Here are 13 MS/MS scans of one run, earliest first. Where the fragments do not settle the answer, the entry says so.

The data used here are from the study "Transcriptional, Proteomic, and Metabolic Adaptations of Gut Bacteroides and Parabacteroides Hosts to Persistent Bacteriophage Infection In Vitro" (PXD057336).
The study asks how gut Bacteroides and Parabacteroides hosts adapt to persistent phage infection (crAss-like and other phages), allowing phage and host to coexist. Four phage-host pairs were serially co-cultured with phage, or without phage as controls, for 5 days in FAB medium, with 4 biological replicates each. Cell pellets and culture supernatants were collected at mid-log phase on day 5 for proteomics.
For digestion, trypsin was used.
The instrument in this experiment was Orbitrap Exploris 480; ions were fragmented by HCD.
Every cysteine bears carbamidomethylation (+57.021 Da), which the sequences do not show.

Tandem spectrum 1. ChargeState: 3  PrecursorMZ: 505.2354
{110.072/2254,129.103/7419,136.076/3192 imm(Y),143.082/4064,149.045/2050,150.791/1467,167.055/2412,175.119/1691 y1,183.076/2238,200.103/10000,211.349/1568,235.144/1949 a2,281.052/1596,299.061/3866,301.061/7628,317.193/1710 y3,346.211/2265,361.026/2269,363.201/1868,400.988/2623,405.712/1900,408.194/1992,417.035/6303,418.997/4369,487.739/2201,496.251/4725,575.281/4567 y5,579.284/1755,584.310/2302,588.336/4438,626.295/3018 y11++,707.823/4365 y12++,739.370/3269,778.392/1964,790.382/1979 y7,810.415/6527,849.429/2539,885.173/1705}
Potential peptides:
#1 VYKEGM[Oxidation]SQEEAAR	highly likely, 85%
Modified residues: oxidation on M6
Explained intensity: 18%
Observed mass: 1512.684 Da

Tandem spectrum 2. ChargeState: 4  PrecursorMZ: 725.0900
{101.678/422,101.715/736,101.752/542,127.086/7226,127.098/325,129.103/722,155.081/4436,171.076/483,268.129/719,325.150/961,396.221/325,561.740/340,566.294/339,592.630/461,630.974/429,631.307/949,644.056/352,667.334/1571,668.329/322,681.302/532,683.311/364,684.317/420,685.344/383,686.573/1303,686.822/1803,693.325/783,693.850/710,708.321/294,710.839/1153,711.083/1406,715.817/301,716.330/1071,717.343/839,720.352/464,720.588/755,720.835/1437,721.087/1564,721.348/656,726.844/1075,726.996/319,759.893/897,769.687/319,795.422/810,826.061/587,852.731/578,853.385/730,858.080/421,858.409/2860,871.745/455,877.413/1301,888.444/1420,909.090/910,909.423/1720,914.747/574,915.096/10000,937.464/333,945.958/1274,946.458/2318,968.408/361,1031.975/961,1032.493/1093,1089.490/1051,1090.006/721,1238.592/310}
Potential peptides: unidentified
Observed mass: 2896.331 Da

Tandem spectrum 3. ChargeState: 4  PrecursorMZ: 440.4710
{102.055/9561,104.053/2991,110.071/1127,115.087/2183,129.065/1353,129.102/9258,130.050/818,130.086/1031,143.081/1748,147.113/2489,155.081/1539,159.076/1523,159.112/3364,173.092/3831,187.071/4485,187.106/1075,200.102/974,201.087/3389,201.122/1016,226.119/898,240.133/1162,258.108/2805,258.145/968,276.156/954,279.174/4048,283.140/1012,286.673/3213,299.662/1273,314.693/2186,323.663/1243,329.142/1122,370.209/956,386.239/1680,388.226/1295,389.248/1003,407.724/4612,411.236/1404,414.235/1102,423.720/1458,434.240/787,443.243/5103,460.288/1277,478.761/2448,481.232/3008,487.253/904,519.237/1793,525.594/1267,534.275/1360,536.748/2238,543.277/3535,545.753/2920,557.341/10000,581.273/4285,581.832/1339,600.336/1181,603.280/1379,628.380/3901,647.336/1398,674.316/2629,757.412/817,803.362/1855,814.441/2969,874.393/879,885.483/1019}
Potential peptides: unassigned
Observed mass: 1757.855 Da

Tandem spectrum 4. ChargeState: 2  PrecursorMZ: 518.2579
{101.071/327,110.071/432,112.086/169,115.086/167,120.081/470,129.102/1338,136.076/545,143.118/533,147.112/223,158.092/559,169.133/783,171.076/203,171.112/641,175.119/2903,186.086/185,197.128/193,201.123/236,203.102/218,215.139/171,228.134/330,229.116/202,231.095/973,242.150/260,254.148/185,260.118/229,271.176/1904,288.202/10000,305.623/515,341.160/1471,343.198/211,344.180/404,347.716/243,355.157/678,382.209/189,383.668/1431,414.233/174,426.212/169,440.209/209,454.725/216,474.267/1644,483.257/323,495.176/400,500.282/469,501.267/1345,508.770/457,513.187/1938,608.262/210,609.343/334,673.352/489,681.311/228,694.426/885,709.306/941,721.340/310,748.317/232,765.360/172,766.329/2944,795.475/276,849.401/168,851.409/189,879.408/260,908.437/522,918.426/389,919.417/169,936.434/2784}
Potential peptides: no reliable match
Observed mass: 1034.501 Da

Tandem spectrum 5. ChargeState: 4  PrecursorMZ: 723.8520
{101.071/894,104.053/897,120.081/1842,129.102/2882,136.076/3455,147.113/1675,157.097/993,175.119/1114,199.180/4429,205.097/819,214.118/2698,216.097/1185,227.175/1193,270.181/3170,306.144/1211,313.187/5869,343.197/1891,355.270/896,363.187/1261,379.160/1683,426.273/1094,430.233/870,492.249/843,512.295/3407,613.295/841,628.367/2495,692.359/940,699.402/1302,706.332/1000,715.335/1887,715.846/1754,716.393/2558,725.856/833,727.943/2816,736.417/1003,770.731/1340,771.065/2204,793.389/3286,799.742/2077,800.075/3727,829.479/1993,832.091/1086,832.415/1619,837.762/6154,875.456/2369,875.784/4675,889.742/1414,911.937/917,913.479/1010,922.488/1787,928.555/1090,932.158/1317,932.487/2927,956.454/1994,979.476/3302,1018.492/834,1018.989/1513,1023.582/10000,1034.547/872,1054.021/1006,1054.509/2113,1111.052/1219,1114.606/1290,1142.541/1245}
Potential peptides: unassigned
Observed mass: 2891.379 Da

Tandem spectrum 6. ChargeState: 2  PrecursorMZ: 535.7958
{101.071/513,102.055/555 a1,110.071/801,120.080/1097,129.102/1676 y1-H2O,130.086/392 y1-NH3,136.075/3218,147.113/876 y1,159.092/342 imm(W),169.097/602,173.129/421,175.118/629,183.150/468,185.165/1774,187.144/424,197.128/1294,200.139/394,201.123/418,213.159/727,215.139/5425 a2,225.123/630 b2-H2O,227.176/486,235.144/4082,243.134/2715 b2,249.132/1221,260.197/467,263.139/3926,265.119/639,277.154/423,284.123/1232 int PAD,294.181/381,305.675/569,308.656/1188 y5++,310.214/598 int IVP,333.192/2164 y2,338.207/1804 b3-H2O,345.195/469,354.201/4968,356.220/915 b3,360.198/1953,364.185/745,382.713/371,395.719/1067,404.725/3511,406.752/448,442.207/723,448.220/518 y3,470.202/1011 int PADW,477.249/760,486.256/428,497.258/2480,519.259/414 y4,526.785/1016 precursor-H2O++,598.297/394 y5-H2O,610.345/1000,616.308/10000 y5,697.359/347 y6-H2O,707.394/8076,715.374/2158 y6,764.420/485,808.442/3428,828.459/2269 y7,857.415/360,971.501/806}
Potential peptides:
#1 EIIVPADWK	almost certain, 99%
Modified residues: none
Explained intensity: 40%
Observed mass: 1069.577 Da

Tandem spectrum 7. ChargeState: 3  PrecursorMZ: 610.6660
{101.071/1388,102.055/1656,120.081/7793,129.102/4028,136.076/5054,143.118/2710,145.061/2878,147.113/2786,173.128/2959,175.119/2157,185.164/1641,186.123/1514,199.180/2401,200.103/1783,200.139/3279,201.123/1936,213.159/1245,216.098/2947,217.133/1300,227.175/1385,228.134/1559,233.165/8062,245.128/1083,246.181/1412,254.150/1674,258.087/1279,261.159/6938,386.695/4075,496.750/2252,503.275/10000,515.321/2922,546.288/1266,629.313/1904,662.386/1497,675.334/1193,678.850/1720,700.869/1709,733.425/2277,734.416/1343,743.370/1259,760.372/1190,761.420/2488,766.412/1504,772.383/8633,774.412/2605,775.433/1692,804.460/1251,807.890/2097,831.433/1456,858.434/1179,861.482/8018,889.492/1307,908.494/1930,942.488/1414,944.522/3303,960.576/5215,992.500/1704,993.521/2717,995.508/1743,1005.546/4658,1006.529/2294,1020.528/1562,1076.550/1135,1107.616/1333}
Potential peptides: no peptide assigned
Observed mass: 1828.976 Da
Several fragments fit a peptide of similar m/z: IFVGAAFPATVK/2 at m/z 610.86, with y1 147.11, y2 246.18, b2 261.16, y5 515.32, y6 662.39, y7 733.43, y8 804.46, y9 861.48, y11 1107.62

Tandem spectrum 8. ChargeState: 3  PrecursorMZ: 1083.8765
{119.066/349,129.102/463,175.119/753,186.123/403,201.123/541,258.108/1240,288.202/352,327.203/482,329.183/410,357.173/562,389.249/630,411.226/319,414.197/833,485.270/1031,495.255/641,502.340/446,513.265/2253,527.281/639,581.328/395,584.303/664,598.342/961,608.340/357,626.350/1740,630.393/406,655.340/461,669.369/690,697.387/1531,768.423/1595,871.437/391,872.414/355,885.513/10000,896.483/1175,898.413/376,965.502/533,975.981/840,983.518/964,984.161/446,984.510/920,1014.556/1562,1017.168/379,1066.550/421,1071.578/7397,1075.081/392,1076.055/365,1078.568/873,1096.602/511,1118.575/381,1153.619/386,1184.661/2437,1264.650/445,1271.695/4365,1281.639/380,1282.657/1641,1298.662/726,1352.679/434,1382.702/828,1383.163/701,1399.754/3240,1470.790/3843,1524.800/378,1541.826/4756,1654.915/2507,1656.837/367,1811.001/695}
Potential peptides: not identified
Observed mass: 3248.608 Da

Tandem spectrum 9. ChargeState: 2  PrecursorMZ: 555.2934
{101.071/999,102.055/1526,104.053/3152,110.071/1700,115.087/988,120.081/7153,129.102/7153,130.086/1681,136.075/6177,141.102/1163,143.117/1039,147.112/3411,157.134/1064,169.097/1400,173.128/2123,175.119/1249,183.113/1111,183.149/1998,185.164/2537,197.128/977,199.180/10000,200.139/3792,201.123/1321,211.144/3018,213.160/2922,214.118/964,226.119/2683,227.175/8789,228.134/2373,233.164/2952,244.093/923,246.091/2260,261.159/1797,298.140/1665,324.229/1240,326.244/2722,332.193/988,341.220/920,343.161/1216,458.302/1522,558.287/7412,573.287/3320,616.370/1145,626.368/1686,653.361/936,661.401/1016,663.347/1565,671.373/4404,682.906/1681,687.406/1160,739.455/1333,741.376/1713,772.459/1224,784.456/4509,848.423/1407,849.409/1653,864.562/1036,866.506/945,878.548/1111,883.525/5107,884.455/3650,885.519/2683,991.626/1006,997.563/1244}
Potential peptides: unassigned
Observed mass: 1108.572 Da
Several fragments fit a peptide of similar m/z: LLVILPEANK/2 at m/z 555.35, with y1 147.11, b2 227.18, b3 326.24, y3 332.19, y5 558.29, y6 671.37, y7 784.46, y8 883.53

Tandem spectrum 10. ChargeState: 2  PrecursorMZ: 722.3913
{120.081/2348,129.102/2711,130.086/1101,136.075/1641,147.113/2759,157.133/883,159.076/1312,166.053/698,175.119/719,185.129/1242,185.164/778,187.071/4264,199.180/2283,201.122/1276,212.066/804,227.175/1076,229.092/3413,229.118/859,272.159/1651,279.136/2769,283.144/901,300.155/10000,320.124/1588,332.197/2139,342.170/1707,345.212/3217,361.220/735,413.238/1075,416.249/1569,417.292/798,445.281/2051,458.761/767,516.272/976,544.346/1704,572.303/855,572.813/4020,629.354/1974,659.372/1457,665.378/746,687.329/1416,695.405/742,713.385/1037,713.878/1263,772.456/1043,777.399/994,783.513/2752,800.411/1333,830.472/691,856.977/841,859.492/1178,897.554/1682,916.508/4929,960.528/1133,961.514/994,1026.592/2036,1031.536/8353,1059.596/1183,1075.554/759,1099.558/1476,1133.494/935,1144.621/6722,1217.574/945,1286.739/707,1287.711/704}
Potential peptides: no reliable match
Observed mass: 1442.768 Da

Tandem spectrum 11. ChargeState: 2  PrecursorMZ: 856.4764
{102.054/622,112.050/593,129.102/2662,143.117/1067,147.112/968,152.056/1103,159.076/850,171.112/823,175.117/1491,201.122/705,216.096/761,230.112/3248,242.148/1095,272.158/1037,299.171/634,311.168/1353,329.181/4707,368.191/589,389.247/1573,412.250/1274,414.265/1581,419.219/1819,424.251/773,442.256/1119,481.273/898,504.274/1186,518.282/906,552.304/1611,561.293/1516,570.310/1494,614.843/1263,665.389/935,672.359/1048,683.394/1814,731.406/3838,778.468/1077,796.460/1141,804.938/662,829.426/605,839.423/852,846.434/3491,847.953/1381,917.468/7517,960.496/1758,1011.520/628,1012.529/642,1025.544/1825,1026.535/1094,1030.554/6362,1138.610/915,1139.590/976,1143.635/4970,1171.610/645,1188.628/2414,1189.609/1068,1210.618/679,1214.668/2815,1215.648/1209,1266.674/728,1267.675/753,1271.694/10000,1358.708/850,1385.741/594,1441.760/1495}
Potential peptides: unidentified
Observed mass: 1710.938 Da
Several fragments fit a peptide of similar m/z: SALGIGALLADGLGDTIR/2 at m/z 856.99, with b2 159.08, y1 175.12, b3 272.16, b4 329.18, y4 504.27, y7 731.41, y8 846.43, y9 917.47, y10 1030.55, y11 1143.64, y12 1214.67, y13 1271.69

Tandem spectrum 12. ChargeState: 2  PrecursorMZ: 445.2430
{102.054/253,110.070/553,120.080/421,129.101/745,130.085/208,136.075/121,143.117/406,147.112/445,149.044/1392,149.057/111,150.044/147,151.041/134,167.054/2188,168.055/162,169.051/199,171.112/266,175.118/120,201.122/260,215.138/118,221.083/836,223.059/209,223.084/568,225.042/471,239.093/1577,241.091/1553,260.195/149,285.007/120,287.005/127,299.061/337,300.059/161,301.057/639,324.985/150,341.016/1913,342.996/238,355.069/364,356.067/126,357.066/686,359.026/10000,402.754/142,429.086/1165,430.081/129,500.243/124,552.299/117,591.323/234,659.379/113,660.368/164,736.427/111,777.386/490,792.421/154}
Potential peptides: no confident match
Observed mass: 888.471 Da

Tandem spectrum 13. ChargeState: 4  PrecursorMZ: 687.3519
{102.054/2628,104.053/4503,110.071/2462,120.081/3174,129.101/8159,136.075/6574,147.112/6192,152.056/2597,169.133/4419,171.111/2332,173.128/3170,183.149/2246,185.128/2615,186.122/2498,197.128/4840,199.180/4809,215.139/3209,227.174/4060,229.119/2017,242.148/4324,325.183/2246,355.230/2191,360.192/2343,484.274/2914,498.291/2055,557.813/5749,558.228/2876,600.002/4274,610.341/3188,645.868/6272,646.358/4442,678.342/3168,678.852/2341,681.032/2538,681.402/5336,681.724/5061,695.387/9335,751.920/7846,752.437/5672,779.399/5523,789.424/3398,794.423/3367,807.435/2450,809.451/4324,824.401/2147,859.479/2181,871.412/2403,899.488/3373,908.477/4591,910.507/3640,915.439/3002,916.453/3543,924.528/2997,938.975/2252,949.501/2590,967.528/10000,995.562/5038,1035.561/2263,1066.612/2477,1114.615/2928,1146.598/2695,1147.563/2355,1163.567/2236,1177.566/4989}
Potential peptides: unassigned
Observed mass: 2745.378 Da
Several fragments fit a peptide of similar m/z: GKGAAIGAAVGAAVGTGAGVAIGHK/3 at m/z 687.72, with y1 147.11, y7 681.40, y8 752.44, y10 910.51, b12 924.53, y11 967.53, b13 995.56